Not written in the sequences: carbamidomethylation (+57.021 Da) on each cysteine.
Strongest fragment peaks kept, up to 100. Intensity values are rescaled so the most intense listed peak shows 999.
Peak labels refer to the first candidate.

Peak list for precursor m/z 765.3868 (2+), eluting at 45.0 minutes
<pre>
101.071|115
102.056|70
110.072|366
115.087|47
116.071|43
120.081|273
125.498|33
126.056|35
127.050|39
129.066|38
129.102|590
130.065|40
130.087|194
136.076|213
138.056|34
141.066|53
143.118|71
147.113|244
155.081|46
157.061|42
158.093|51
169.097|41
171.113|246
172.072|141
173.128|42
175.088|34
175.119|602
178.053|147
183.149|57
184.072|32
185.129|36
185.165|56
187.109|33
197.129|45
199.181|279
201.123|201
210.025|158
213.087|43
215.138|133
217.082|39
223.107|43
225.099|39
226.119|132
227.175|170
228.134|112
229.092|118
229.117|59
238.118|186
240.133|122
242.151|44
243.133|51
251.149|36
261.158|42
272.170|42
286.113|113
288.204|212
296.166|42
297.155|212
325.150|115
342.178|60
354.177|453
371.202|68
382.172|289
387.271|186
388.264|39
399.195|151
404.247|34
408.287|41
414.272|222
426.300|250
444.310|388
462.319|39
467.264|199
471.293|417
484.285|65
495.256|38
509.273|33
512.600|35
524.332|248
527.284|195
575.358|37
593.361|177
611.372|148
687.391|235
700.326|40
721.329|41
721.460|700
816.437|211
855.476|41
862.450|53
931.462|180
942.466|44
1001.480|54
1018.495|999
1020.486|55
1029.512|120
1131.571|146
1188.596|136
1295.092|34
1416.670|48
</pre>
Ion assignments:
m/z 175.119: y1
m/z 288.204: y2
m/z 387.271: y3
m/z 524.332: y4
m/z 687.391: y5
m/z 816.437: y6
m/z 931.462: y7
m/z 1018.495: y8
m/z 1131.571: y9
m/z 1188.596: y10
m/z 1416.670: y13
m/z 171.113: b2
m/z 228.134: b3
m/z 342.178: b4
m/z 399.195: b5
m/z 158.093: y1-17
m/z 1001.480: y8-17
m/z 700.326: y13-17^2
m/z 325.150: b4-17
m/z 382.172: b5-17
m/z 495.256: b6-17
m/z 143.118: a2
m/z 371.202: a5
m/z 229.092: internal-GGN
m/z 286.113: internal-GGNG
m/z 102.056: immonium E
m/z 110.072: immonium H
m/z 136.076: immonium Y
Proposed peptide: LGGNGISDEYHVIR
Match confidence: near certain
Mods: none; Molecular formula: C66H104N20O22; Theoretical neutral mass: 1528.7634 Da; Cleavages seen: 13 of 13; From protein: Glutaryl-CoA dehydrogenase, mitochondrial (GCDH, Q92947); Protein positions: 389-402; Taxon: Homo sapiens; Precursor neutral mass: 1528.759 Da; Order not shown by the fragments: none

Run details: Sample origin: Homo sapiens. Conditions of this sample: material: colon tissue; method: LC-MS/MS, Q Exactive HF. MS/MS fragmentation: HCD.